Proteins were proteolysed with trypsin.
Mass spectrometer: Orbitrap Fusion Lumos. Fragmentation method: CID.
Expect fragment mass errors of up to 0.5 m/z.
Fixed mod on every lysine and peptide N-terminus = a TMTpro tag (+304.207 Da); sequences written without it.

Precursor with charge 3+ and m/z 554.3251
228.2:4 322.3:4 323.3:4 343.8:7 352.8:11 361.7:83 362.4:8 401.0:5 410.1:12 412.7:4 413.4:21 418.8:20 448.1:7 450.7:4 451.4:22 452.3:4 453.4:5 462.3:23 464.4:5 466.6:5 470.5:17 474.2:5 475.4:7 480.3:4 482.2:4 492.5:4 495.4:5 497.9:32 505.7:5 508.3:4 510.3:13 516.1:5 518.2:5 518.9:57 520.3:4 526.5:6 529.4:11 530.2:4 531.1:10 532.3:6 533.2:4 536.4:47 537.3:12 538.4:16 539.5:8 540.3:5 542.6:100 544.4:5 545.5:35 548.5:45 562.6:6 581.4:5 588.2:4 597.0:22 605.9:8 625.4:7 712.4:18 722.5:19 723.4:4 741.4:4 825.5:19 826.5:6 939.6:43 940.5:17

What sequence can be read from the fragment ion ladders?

The uncharged mass of the precursor at m/z 554.3251 (3+) is 1659.953 Da.

Reading from the C-terminal end, the y series starts at water plus a proton (19.018):
y1 451.4: +432.4 = K(+304.21)
y2 538.4: +87.0 = S
y3 625.4: +87.0 = S
y4 722.5: +97.1 = P
Gap between the last y ion and the whole peptide (MH+): 938.5 = residues left unassigned

b ladder as read from the N-terminus, with a proton (1.007) as the base:
b2 581.4: +580.4 = a gap, perhaps E + F, or E + M(+15.99), or L/I + Y, after taking off the terminal +304.21
b3 712.4: +131.0 = M
b4 825.5: +113.1 = L/I
b5 939.6: +114.1 = N

That gives (580.4 Da)MLNPSSK; these steps do not settle the rest. Read L as L or I.

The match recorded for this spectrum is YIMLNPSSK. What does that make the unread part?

(+304.21)-YI accounts for the 580.4 gap (calc. 580.355).
The whole peptide comes to 1659.952 Da, against 1659.953 measured.

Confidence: 0.99
Fragment annotation: 352.8 is y4-H2O++, 361.7 is y4++, 413.4 is b4++, 418.8 is y5++, 451.4 is y1, 452.3 is y1 isotope, 470.5 is b5++, 475.4 is y6++, 518.9 is b6++, 538.4 is y2, 548.5 is parent-H2O+++, 581.4 is b2, 597.0 is b8-H2O++, 605.9 is b8++, 625.4 is y3, 712.4 is b3, 722.5 is y4, 723.4 is y4 isotope, 825.5 is b4, 826.5 is b4 isotope, 939.6 is b5, 940.5 is b5 isotope